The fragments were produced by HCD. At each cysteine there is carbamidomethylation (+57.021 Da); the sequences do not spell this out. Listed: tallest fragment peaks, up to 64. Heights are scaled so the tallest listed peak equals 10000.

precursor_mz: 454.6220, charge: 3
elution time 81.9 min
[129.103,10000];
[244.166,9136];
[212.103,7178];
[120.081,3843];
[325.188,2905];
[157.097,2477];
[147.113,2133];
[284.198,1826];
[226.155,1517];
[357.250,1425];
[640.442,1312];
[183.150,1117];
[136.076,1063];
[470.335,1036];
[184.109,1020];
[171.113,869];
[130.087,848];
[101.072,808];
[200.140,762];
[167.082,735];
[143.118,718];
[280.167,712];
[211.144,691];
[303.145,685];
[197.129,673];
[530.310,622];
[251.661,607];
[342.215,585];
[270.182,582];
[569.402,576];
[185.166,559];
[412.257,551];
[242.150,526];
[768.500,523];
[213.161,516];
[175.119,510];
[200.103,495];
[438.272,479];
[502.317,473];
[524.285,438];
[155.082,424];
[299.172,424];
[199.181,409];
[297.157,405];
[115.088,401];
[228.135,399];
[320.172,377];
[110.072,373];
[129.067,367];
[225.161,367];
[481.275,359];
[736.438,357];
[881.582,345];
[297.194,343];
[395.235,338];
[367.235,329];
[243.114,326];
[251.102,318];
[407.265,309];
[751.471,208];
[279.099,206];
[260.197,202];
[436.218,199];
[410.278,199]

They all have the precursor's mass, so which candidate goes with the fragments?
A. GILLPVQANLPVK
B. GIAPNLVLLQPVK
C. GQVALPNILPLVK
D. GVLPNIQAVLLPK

(D)
Matched b and y fragment ions: 3 for A, 3 for B, 2 for C and 12 for D.

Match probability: 99%
Fragment annotation: imm. Q = 101.072 | a2 = 129.103 | y1-NH3 = 130.087 | int AV-CO = 143.118 | y1 = 147.113 | b2 = 157.097 | int AV = 171.113 | int LP-CO = 183.150 | int PN-CO = 184.109 | int VL-CO = 185.166 | int QA = 200.103 | int NI-CO = 200.140 | int LP = 211.144 | int PN = 212.103 | int VL = 213.161 | y2-H2O = 226.155 | int NI = 228.135 | int IQ = 242.150 | y2 = 244.166 | b3 = 270.182 | int AVL = 284.198 | int QAV = 299.172 | int LPN = 325.188 | y3 = 357.250 | b4 = 367.235 | int IQAV = 412.257 | int LPNI = 438.272 | y4 = 470.335 | b5 = 481.275 | int PNIQA = 524.285 | y5 = 569.402 | y6 = 640.442 | y7-NH3 = 751.471 | y7 = 768.500 | y8 = 881.582